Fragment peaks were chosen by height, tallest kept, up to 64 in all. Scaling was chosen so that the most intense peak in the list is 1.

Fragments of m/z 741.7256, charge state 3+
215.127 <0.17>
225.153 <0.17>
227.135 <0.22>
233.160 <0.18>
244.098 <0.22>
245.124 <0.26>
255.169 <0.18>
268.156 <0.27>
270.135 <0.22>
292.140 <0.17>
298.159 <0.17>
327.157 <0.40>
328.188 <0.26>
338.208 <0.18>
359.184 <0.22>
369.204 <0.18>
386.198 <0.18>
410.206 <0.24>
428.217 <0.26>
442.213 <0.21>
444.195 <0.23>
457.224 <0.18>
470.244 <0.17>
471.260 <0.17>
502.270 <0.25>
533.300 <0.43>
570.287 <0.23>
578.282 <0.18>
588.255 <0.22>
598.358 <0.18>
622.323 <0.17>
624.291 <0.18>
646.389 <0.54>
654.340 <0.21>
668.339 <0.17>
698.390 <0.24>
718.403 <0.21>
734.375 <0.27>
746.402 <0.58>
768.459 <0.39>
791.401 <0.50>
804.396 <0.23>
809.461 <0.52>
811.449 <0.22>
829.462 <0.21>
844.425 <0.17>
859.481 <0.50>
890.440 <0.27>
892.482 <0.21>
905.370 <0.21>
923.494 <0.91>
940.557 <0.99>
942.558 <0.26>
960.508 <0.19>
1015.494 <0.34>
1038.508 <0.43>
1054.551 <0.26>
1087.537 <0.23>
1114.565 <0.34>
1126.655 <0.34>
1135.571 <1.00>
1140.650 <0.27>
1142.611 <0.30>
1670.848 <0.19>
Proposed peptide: LFDKELITQPDGGYLTSLGR
How sure: 90%
Lower-ranked matches: none close
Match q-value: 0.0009
Neutral mass: 2222.155 Da
Peaks accounted for: 233.160 -> a2 | 533.300 -> y5 | 646.389 -> y6 | 746.402 -> b6 | 809.461 -> y7 | 859.481 -> b7 | 923.494 -> y9 | 1038.508 -> y10 | 1135.571 -> y11

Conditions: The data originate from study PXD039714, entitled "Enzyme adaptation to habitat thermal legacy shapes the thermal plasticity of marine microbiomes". The sample: organism: marine sediment microbial community; material: marine sediment proteome. Proteolysis was carried out with trypsin. Which instrument? TripleTOF 5600.